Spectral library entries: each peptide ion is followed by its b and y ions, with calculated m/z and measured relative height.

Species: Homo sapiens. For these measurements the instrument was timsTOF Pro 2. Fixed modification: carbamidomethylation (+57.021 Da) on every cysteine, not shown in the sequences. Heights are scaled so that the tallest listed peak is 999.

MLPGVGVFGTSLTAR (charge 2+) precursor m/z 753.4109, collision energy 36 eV
460.288 <379> (y_4)
498.274 <632> (b_5)
648.367 <354> (y_6)
654.364 <594> (b_7)
705.389 <607> (y_7)
852.457 <999> (y_8)
951.526 <506> (y_9)
1008.547 <506> (y_10)
1164.637 <734> (y_12)
1261.690 <443> (y_13)

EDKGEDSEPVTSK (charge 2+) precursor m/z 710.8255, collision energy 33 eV
234.145 <402> (y_2)
335.193 <146> (y_3)
430.193 <353> (b_4)
531.314 <999> (y_5)
559.236 <329> (b_5)
660.356 <426> (y_6)
674.263 <408> (b_6)
747.388 <360> (y_7)
761.295 <256> (b_7)
862.415 <286> (y_8)
890.337 <61> (b_8)
991.458 <390> (y_9)
1048.479 <414> (y_10)
1086.459 <244> (b_10)
1176.574 <146> (y_11)
1274.538 <347> (b_12)

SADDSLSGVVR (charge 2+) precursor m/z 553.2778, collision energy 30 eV
274.103 <161> (b_3)
274.187 <74> (y_2)
373.256 <137> (y_3)
389.130 <144> (b_4)
430.277 <358> (y_4)
476.162 <99> (b_5)
517.309 <999> (y_5)
589.246 <94> (b_6)
630.393 <375> (y_6)
676.278 <73> (b_7)
717.425 <539> (y_7)
832.368 <59> (b_9)
832.452 <426> (y_8)
931.437 <13> (b_10)
947.479 <772> (y_9)
1018.516 <64> (y_10)

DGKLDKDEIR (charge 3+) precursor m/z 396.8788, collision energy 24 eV
288.203 <471> (y_2)
301.151 <387> (b_3)
329.182 <280> (b_6++)
330.687 <276> (y_5++)
386.695 <207> (b_7++)
388.201 <459> (y_6++)
414.235 <188> (b_4)
417.246 <746> (y_3)
444.743 <566> (y_7++)
507.759 <207> (b_9++)
508.790 <302> (y_8++)
529.262 <111> (b_5)
532.273 <999> (y_4)
537.301 <287> (y_9++)
657.357 <260> (b_6)
660.367 <543> (y_5)
772.384 <295> (b_7)
775.394 <329> (y_6)
888.479 <272> (y_7)
901.426 <191> (b_8)

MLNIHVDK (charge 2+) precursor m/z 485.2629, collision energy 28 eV
245.132 <183> (b_2)
262.140 <233> (y_2)
359.175 <52> (b_3)
361.208 <103> (y_3)
498.267 <414> (y_4)
609.318 <132> (b_5)
611.351 <247> (y_5)
708.386 <209> (b_6)
725.394 <999> (y_6)
823.413 <24> (b_7)
838.478 <480> (y_7)

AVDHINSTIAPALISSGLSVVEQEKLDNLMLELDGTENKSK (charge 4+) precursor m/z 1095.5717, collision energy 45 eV
423.199 <203> (b_4)
536.283 <174> (b_5)
560.293 <323> (b_11++)
595.812 <311> (b_12++)
652.354 <999> (b_13++)
737.358 <138> (b_7)
763.394 <132> (y_7)
838.405 <347> (b_8)
878.421 <209> (y_8)
951.489 <275> (b_9)
1022.527 <347> (b_10)
1088.086 <174> (b_22++)
1103.057 <311> (y_19++)
1120.548 <60> (y_10)
1167.578 <281> (y_20++)
1217.113 <419> (y_21++)
1233.632 <150> (y_11)
1310.163 <66> (y_23++)
1366.705 <473> (y_24++)
1416.785 <174> (b_14)
1438.732 <197> (y_26++)
1482.248 <251> (y_27++)
1647.870 <60> (b_17)

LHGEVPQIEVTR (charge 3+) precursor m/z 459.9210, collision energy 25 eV
251.150 <202> (b_2)
375.235 <269> (y_3)
381.201 <162> (b_7++)
421.740 <292> (y_7++)
437.214 <254> (b_4)
504.278 <999> (y_4)
536.283 <419> (b_5)
551.798 <202> (b_10++)
617.362 <347> (y_5)
632.836 <78> (y_11++)
633.336 <124> (b_6)
745.420 <165> (y_6)
761.394 <173> (b_7)
842.473 <69> (y_7)
874.478 <69> (b_8)
1003.521 <32> (b_9)

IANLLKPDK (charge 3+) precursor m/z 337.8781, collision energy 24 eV
299.171 <999> (b_3)
359.193 <877> (y_3)
412.255 <289> (b_4)
449.771 <855> (y_8++)
487.287 <544> (y_4)
600.372 <500> (y_5)
713.456 <466> (y_6)
827.499 <122> (y_7)

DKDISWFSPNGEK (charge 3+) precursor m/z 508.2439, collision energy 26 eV
272.640 <232> (y_5++)
316.156 <423> (y_6++)
333.177 <198> (y_3)
359.156 <251> (b_3)
373.179 <277> (b_6++)
389.690 <206> (y_7++)
447.220 <105> (y_4)
472.240 <333> (b_4)
482.730 <430> (y_8++)
490.230 <240> (b_8++)
544.273 <558> (y_5)
559.272 <273> (b_5)
631.305 <999> (y_6)
640.301 <247> (y_11++)
745.352 <400> (b_6)
778.373 <554> (y_7)
892.420 <180> (b_7)
964.452 <142> (y_8)
979.452 <191> (b_8)

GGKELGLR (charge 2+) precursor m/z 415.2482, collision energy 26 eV
243.145 <88> (b_3)
288.203 <82> (y_2)
345.224 <178> (y_3)
372.188 <119> (b_4)
458.309 <510> (y_4)
485.272 <153> (b_5)
542.293 <118> (b_6)
587.351 <999> (y_5)
655.377 <61> (b_7)
715.446 <150> (y_6)